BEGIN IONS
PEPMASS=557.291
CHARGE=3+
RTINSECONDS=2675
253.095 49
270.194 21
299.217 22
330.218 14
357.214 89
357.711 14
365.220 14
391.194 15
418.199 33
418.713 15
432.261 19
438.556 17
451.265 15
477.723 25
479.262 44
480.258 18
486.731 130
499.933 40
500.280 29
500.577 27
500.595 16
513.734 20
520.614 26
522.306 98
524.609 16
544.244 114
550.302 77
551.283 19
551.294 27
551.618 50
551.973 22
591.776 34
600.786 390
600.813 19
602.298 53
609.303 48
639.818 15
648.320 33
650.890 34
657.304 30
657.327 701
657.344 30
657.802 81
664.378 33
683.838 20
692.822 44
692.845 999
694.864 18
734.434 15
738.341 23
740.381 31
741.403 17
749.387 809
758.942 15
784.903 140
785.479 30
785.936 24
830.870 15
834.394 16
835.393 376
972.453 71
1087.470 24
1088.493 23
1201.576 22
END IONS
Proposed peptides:
1. TALALLDHPEEYAAR [near certain]
Mods: none | Theoretical neutral mass: 1668.8471 Da | Bonds covered: 11 of 14 | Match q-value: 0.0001 | Order not shown by the fragments: Y12-R15
Fragment ions:
* 692.85 = y12²⁺
* 749.39 = y13²⁺
* 657.33 = y11²⁺
* 600.79 = y10²⁺
* 835.39 = y7
* 784.90 = y14²⁺
* 486.73 = y8²⁺
* 544.24 = y9²⁺
* 357.21 = b4
* 972.45 = y8
* 551.62 = prec-NH3³⁺
* 253.10 = int DH
* 609.30 = y5
* 479.26 = int LLDH
* 591.78 = y10-H2O²⁺
* 648.32 = y11-H2O²⁺
* 418.20 = y7²⁺
* 740.38 = y13-H2O²⁺
* 477.72 = y8-H2O²⁺
* 1087.47 = y9
* 738.34 = y6
* 683.84 = y12-H2O²⁺
* 551.28 = prec-H2O³⁺
* 480.26 = y4

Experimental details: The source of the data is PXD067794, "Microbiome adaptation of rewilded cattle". The analysed material came from Bos taurus. The sample: material: feces; setting: rewilded free-ranging herd, forest and coastal foraging; extract: microbial cell protein, in-gel tryptic digest. Digest: trypsin. Spectra from timsTOF Pro.